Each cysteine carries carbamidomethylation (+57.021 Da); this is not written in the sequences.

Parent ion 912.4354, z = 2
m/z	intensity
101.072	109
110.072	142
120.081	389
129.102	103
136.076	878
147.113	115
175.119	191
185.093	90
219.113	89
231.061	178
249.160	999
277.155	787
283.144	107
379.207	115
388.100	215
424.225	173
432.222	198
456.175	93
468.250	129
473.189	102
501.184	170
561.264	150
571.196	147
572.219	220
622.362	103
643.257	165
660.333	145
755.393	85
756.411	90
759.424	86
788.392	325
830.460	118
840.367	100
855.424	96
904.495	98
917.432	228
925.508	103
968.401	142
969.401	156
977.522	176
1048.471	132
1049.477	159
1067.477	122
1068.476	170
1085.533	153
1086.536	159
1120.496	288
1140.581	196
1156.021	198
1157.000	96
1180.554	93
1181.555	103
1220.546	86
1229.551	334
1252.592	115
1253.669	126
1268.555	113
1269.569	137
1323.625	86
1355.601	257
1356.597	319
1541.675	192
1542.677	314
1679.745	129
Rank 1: DPDNELYFAHGLFSAK
ID confidence: fairly confident, 90%
Chemical formula: C84H118N20O26 | Calculated mass: 1822.8526 Da | Error: +2.0 ppm | Intensity explained: 30% | Protein: PI-PLC X domain-containing protein 3 (PLCXD3, Q63HM9) | Protein positions: 105-120 | Taxon: Homo sapiens
Fragment ions:
110.072,Imm-H
120.081,Imm-F
129.102,y1-H2O
136.076,Imm-Y
147.113,y1
185.093,a2
379.207,int(AHGL)
424.225,int(LYF)
456.175,int(PDNE)
571.196,b5
622.362,y6
759.424,y7
830.460,y8
977.522,y9
1140.581,y10
1253.669,y11
1355.601,b12-NH3
1356.597,b12-NH3 isotope

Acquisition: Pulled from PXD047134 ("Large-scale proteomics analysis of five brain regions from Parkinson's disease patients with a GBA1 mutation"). The analysed material came from Homo sapiens. Sample conditions: material: brain tissue; clinical group: idiopathic Parkinson's disease. The protein sample was treated with trypsin for digestion. Precursors were fragmented using HCD; instrument: Q Exactive HF.